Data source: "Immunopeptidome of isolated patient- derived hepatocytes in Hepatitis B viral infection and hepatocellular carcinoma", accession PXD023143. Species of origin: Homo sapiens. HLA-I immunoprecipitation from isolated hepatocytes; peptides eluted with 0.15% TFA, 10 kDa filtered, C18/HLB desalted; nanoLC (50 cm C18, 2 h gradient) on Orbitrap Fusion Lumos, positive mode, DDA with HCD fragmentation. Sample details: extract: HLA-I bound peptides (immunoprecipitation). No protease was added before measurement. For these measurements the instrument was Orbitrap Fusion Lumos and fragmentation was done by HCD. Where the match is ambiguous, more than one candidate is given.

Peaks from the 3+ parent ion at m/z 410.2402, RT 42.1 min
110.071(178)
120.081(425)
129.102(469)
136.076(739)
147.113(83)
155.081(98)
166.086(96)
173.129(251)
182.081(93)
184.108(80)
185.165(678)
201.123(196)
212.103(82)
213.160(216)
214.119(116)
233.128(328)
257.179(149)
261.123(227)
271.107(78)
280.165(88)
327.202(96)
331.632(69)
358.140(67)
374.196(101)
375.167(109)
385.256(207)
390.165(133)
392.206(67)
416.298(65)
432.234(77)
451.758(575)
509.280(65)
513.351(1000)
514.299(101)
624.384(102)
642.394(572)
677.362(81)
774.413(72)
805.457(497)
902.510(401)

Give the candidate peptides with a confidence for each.
1) IVNPYEPIRK - 0.99

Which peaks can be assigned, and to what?
129.102 y1-H2O, 136.076 immonium Y, 147.113 y1, 184.108 internal NP-CO, 185.165 a2, 212.103 internal NP, 213.160 b2, 214.119 internal VN, 233.128 internal PY-CO, 257.179 y4^2+, 261.123 internal PY, 327.202 b3, 375.167 internal NPY, 390.165 internal PYE, 416.298 y3, 451.758 y7^2+, 513.351 y4, 624.384 y5-H2O, 642.394 y5, 805.457 y6, 902.510 y7

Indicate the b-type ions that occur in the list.
b2 and b3.